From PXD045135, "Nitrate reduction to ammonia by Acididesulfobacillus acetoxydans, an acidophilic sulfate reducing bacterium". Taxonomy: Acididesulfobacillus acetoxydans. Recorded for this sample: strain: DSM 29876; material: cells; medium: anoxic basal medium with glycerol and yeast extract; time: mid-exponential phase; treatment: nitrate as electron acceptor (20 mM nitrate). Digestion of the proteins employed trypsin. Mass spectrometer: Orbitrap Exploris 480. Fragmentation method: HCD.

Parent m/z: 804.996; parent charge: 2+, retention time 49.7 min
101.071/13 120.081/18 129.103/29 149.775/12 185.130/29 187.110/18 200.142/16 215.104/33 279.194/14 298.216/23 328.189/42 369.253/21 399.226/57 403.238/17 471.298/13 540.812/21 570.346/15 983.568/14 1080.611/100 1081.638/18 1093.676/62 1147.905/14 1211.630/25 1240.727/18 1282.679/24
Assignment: ALLAFPEPLVLLAGGK
Confidence: fairly high
Modified residues: none; Formula: C78H129N17O19; Monoisotopic mass: 1607.9651 Da; Backbone bonds with an ion: 4 of 15; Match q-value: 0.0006; Protein match: UDP-N-acetylmuramoylalanine--D-glutamate ligase (murD, A0A8S0X6Y9); Species: Acididesulfobacillus acetoxydans
Peak assignments: 1093.676: y11; 185.130: b2; 129.103: y1-H2O; 298.216: b3; 369.253: b4; 1240.727: y12; 120.081: imm F; 187.110: y2-NH3